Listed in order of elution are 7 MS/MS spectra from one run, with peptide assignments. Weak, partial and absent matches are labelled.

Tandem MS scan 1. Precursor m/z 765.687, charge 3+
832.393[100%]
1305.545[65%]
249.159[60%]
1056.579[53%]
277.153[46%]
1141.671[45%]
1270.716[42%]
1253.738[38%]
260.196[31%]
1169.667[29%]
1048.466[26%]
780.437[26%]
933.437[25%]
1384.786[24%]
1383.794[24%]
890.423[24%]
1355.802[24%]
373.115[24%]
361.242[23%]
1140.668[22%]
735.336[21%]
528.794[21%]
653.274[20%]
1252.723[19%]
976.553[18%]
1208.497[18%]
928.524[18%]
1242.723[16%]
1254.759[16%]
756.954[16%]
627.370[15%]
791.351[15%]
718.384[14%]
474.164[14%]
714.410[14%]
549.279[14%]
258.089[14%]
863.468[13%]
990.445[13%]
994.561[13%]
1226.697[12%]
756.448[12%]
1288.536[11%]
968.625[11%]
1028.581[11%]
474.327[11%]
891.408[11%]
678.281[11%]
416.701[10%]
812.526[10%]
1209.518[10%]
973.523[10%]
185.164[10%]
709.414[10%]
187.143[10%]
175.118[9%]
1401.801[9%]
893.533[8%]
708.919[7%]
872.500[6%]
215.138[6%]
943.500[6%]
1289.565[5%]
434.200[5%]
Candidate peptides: {"VIDEYGNVVPC[Carbamidomethyl]DTPGELC[Carbamidomethyl]TR selected as M+1": "99%"}
Fragment annotation: 175.118 is y(1) | 549.279 is y(4) | 735.336 is y(6) | 832.393 is y(7) | 416.701 is y(7)^2 | 933.437 is y(8) | 1048.466 is y(9) | 1208.497 is y(10) | 1305.545 is y(11) | 653.274 is y(11)^2 | 791.351 is b(7) | 890.423 is b(8) | 1288.536 is y(11)-NH3 | 185.164 is a(2) | 373.115 is internal-PC[Carbamidomethyl]D | 434.200 is internal-YGNV | 474.164 is internal-PC[Carbamidomethyl]DT

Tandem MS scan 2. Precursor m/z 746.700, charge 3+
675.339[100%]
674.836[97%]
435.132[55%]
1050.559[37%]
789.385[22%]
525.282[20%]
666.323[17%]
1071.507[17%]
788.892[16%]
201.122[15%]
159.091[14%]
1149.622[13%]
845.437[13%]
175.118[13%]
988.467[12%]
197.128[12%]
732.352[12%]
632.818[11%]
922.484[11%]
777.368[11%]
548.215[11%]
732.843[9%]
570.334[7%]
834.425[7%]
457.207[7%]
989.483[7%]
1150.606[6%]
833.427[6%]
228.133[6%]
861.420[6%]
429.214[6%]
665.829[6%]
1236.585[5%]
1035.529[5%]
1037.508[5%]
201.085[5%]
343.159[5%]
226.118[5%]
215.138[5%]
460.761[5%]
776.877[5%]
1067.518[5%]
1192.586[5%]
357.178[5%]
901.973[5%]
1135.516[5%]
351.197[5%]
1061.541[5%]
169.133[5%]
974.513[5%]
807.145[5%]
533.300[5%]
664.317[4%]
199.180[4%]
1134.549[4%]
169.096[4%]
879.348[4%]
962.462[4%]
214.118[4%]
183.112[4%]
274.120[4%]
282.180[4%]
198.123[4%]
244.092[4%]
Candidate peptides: {"EIAEEIGFVNTC[Carbamidomethyl]TVEDVRR selected as M+1": "70%", "another sequence or form": "30%"}
Fragment annotation: 175.118 is y(1) | 674.836 is y(11)^2 | 776.877 is y(13)^2 | 833.427 is y(14)^2 | 962.462 is y(16)^2 | 665.829 is y(11)-H2O^2 | 666.323 is y(11)-NH3^2 | 215.138 is a(2) | 675.339 is y(11)^2 13C

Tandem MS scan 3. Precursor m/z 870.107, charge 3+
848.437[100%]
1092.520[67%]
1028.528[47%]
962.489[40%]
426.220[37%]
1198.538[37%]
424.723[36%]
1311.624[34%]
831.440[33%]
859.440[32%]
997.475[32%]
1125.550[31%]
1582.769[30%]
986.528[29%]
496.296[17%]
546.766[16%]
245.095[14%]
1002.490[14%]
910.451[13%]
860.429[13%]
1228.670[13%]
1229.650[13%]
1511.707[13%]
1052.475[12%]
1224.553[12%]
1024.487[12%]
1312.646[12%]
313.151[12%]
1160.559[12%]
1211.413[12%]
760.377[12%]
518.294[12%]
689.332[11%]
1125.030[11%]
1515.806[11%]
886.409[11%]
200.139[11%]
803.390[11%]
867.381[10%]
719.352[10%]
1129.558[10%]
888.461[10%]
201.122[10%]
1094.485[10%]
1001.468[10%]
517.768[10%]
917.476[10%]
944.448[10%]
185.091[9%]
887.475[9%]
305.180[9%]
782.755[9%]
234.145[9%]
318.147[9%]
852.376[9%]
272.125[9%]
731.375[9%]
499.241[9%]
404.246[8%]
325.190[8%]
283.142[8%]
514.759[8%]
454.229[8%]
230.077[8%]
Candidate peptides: {"GVGDKPGYLVIEWTPM[Oxidation]PPIDHGGR selected as M+1": "90%"}
Fragment annotation: 426.220 is y(4) | 848.437 is y(8) | 424.723 is y(8)^2 | 1092.520 is y(10) | 546.766 is y(10)^2 | 917.476 is y(16)^2 | 887.475 is b(9) | 986.528 is b(10) | 1228.670 is b(12) | 1515.806 is b(14) | 1028.528 is y(10)-CH4SO | 272.125 is internal-VGD | 318.147 is internal-PGY

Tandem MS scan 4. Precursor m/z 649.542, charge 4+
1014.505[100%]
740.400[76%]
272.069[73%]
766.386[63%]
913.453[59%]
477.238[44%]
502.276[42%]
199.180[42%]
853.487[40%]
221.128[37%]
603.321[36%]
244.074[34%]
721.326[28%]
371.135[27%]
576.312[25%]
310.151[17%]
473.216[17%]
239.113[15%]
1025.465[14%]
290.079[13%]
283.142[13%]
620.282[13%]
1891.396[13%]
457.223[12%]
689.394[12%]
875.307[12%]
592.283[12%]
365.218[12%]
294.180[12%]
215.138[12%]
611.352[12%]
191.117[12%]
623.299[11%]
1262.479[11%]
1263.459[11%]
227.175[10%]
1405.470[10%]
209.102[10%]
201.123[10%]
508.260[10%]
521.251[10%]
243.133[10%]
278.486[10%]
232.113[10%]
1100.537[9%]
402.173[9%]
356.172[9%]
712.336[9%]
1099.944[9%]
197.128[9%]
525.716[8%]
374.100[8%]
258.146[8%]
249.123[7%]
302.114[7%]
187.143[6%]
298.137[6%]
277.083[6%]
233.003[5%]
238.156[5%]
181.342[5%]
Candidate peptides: {"EC[Carbamidomethyl]VQDM[Oxidation]EKEDWLTFYTHAFK selected as M+2": "85%", "EC[Carbamidomethyl]VQDMEKEDW[Oxidation]LTFYTHAFK selected as M+2": "5%"}
Fragment annotation (first sequence): 294.180 is y(2) | 365.218 is y(3) | 502.276 is y(4) | 603.321 is y(5) | 766.386 is y(6) | 913.453 is y(7) | 1014.505 is y(8) | 290.079 is b(2) | 272.069 is b(2)-H2O | 371.135 is b(3)-H2O | 187.143 is internal-LT-CO | 197.128 is internal-LT-H2O | 209.102 is internal-HA | 215.138 is internal-LT | 221.128 is internal-TF-CO | 239.113 is internal-TH | 249.123 is internal-TF | 258.146 is internal-EK | 277.083 is internal-M[Oxidation]E | 302.114 is internal-DW | 310.151 is internal-THA | 356.172 is internal-HAF | 402.173 is internal-YTH | 473.216 is internal-YTHA

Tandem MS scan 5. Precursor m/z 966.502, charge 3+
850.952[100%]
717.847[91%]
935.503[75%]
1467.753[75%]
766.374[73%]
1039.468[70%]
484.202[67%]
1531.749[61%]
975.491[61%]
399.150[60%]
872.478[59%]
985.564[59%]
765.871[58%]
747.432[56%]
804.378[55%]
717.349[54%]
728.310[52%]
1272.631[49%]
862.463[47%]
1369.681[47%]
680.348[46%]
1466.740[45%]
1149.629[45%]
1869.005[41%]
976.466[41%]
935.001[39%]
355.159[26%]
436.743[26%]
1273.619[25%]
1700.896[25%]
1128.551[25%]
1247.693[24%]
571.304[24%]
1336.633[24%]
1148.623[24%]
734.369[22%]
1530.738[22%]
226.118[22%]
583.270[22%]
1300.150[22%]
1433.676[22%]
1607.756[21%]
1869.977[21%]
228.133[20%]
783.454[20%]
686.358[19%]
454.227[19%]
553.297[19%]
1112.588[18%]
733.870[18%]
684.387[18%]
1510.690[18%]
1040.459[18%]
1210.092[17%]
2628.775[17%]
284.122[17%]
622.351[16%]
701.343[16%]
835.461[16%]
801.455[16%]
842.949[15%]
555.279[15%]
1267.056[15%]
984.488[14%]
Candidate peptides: {"LVSDGVIVPQEEVPPPTVPM[Oxidation]DFTWAR selected as M+2": "85%", "another sequence or form": "15%"}
Fragment annotation: 680.348 is y(5) | 1039.468 is y(8) | 1336.633 is y(11) | 1433.676 is y(12) | 717.349 is y(12)^2 | 1530.738 is y(13) | 765.871 is y(13)^2 | 571.304 is b(6) | 684.387 is b(7) | 783.454 is b(8) | 1272.631 is y(11)-CH4SO | 1369.681 is y(12)-CH4SO | 1466.740 is y(13)-CH4SO | 733.870 is y(13)-CH4SO^2 | 454.227 is b(5)-H2O | 553.297 is b(6)-H2O | 717.847 is y(12)^2 13C | 734.369 is y(13)-CH4SO^2 13C | 766.374 is y(13)^2 13C | 1467.753 is y(13)-CH4SO 13C | 1531.749 is y(13) 13C

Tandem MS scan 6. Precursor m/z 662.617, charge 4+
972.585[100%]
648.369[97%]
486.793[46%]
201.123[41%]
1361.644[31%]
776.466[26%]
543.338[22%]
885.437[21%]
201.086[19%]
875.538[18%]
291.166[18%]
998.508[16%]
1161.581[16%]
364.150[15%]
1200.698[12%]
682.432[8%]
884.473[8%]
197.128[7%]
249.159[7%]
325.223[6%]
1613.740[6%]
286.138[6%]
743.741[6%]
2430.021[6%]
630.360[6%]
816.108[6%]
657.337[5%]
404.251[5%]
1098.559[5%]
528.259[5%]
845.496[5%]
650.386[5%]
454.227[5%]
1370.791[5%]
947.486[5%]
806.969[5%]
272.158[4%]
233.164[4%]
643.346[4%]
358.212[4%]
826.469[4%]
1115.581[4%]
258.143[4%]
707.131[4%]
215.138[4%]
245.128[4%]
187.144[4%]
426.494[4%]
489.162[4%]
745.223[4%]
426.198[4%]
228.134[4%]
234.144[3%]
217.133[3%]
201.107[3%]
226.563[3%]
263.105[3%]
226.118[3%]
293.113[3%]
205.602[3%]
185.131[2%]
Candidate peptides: {"SLAEYLNDKLEGIDIPVKPFIGSK selected as M+1": "95%"}
Fragment annotation: 234.144 is y(2) | 291.166 is y(3) | 404.251 is y(4) | 648.369 is y(6) | 776.466 is y(7) | 875.538 is y(8) | 972.585 is y(9) | 486.793 is y(9)^2 | 543.338 is y(10)^2 | 1200.698 is y(11) | 1370.791 is y(13) | 806.969 is y(15)^2 | 816.108 is y(22)^3 | 201.123 is b(2) | 272.158 is b(3) | 630.360 is y(6)-H2O | 197.128 is internal-PV | 201.086 is internal-AE | 217.133 is internal-PF-CO | 228.134 is internal-LN | 245.128 is internal-PF | 258.143 is internal-IGS | 286.138 is internal-GID | 293.113 is internal-EY | 325.223 is internal-PVK | 358.212 is internal-PFI | 364.150 is internal-AEY

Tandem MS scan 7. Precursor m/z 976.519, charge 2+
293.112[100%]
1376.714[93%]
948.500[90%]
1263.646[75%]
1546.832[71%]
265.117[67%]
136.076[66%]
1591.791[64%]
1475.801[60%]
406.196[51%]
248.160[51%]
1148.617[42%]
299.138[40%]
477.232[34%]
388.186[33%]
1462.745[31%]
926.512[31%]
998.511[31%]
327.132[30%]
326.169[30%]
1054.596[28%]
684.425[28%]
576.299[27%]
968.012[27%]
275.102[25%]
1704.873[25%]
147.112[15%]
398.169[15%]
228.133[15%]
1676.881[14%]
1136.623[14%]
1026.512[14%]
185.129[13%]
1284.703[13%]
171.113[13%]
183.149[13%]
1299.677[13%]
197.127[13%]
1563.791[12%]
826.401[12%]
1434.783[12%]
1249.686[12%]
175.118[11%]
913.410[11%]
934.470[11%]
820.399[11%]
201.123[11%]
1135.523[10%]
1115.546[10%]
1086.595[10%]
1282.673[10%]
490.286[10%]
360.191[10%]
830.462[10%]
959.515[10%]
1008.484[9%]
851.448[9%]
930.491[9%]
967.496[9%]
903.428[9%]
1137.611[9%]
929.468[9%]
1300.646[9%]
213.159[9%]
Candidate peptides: {"EYIAVLDSLPPLEEITK, carrying a sodium ion in place of a proton (+21.982 Da) at an undetermined site": "90%"}
Fragment annotation: 147.112 is y(1) | 248.160 is y(2) | 490.286 is y(4) | 926.512 is y(8) | 1263.646 is y(11) | 1376.714 is y(12) | 1475.801 is y(13) | 1546.832 is y(14) | 830.462 is y(15)^2 | 293.112 is b(2) | 406.196 is b(3) | 477.232 is b(4) | 576.299 is b(5) | 826.401 is b(7) | 913.410 is b(8) | 1026.512 is b(9) | 1462.745 is b(13) | 1591.791 is b(14) | 1704.873 is b(15) | 275.102 is b(2)-H2O | 388.186 is b(3)-H2O | 1008.484 is b(9)-H2O | 265.117 is a(2) | 998.511 is a(9) | 1563.791 is a(14) | 1676.881 is a(15) | 967.496 is parent-H2O^2 | 968.012 is parent-NH3^2 | 171.113 is internal-AV | 185.129 is internal-IA | 201.123 is internal-SL | 213.159 is internal-VL | 136.076 is imm Y

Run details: Organism of origin: Mytilus edulis. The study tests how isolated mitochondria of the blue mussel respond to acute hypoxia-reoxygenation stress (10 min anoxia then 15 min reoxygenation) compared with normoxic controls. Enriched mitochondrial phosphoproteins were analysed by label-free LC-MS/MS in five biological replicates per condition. Sample conditions: material: digestive gland mitochondria; extract: phosphoprotein enrichment; treatment: normoxic control. The enzyme used for digestion was trypsin. These spectra were measured on Q Exactive.